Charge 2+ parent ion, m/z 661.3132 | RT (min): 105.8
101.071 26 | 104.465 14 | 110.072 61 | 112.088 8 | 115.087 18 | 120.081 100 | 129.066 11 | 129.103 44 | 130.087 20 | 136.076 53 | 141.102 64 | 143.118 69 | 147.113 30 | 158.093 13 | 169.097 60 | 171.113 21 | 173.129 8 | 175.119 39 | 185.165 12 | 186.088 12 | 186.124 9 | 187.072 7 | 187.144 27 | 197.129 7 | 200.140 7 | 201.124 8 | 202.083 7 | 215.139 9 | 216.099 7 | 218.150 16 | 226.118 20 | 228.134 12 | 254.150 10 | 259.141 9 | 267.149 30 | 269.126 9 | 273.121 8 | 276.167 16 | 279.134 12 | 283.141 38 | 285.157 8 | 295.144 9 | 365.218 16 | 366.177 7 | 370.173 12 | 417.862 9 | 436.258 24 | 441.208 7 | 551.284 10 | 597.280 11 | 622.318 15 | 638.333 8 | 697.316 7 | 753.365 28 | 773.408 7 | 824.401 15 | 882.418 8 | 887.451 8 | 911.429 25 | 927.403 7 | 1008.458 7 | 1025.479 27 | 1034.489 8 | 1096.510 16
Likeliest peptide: GAPANSAMADAFAK (99%)
Mods: none
Formula: C56H88N16O19S
Monoisotopic mass: 1320.6132 Da
Precursor error: -1.0 ppm
Bond coverage: 12 of 13
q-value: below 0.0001
Neutral mass: 1320.612 Da
Order not fixed by the main ion series: G1-A2
Interpreted peaks: y1 +K at 147.113 | y2 +A at 218.150 | y3 +F at 365.218 | y4 +A at 436.258 | y5 +D at 551.284 | y6 +A at 622.318 | y7 +M at 753.365 | y8 +A at 824.401 | y9 +S at 911.429 | y10 +N at 1025.479 | y11 +A at 1096.510 | y12^2+ +P at 597.280 | b2 +GA at 129.066 | b3 +P at 226.118 | y1-H2O at 129.103 | y1-NH3 at 130.087 | y2-H2O at 200.140 | y2-NH3 at 201.124 | y10-NH3 at 1008.458 | a2 at 101.071 | internal ANS at 273.121 | internal PAN at 283.141 | internal PANS at 370.173 | internal PANSA at 441.208 | imm F at 120.081

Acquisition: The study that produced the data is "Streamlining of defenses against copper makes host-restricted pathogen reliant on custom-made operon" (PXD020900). Sample source (organism): Bordetella bronchiseptica. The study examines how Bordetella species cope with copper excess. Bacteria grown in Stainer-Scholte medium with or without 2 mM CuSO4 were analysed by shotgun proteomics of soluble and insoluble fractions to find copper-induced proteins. Conditions of this sample: material: cells; medium: Stainer-Scholte medium. The protease used was trypsin. The instrument used was Q Exactive.